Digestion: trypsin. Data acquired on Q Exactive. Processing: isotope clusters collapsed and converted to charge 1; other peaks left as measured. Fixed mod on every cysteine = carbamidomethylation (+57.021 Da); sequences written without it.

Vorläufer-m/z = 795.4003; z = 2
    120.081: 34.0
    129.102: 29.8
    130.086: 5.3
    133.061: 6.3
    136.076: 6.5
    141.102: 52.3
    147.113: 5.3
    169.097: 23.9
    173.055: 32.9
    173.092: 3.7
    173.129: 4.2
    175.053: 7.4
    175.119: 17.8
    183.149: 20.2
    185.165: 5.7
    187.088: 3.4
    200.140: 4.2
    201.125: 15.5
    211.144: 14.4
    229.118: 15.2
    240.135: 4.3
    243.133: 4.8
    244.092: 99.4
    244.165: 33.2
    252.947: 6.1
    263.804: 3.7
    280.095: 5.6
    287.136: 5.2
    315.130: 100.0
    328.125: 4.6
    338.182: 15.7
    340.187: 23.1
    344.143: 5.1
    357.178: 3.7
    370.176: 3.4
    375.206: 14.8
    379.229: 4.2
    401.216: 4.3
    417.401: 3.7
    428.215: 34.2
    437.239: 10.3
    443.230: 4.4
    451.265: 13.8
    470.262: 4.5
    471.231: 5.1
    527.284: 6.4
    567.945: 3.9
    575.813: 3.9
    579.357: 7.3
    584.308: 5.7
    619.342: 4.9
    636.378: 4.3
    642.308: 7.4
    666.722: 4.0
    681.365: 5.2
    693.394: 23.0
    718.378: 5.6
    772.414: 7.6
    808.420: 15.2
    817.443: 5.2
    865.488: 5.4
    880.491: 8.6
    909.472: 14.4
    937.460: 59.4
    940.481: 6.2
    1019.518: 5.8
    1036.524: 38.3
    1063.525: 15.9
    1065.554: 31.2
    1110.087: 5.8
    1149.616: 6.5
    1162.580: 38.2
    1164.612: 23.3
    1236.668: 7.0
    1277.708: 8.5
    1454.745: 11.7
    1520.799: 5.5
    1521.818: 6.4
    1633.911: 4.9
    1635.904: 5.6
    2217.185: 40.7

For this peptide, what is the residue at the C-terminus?
Lysine, K.

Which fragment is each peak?
ion	m/z
y_1-H2O	129.102
y_1-NH3	130.086
y_1	147.113
b_1	173.055
b_2	244.092
y_2	244.165
a_3	287.136
b_3	315.130
y_3	375.206
b_4	428.215
b_5	527.284
b_6	642.308
y_6	718.378
y_7	817.443
y_10	1162.580

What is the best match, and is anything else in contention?
(carb)-EAAIVDMVLETMPK
ID confidence: probable